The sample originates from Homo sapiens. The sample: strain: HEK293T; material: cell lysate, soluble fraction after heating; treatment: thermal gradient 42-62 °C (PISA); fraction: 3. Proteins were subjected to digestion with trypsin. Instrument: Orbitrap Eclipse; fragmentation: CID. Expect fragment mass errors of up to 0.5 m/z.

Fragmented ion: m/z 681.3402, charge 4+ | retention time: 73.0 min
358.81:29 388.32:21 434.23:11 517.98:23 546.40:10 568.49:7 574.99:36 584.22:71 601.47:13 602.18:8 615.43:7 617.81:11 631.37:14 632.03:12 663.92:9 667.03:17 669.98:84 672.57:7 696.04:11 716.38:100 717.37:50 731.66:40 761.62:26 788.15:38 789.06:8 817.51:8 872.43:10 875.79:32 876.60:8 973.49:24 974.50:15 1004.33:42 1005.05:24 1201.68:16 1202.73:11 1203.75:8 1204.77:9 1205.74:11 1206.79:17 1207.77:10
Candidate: IC[Carbamidomethyl]ANHYITPMMELK[TMTpro]PNAGSDR - good, 90%
Mods: carbamidomethylation on C2 and a TMTpro tag on K14
Chemical formula: C110[13C]7H189N31[15N]2O35S3
Calculated monoisotopic mass: 2721.3362 Da
Mass error: -1.6 ppm
Matched intensity: 79%
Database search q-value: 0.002
From protein: Ran-specific GTPase-activating protein (RANBP1, P43487)
Protein's organism: Homo sapiens
Observed mass: 2721.332 Da
Stretches of unproven order: I1-C2, A3-I7, P9-M10, P15-A17, G18-R21
Ion assignments: y7 (716.38); b14^3 (669.98); y13^3 (584.22); y7 isotope (717.37); b14^2 (1004.33); b12^2 (731.66); b13^2 (788.15); y8^2 (574.99); y13^2 (875.79); y7^2 (358.81); y11^2 (761.62); b8 (973.49); b11^2 (667.03); b10 (1201.68); b8 isotope (974.50); y9^2 (631.37); b10^2 (601.47); y10^2 (696.04); b10 isotope (1202.73); y14^3 (617.81); y4 (434.23); b7 (872.43); y19^3 (817.51); a5 (568.49)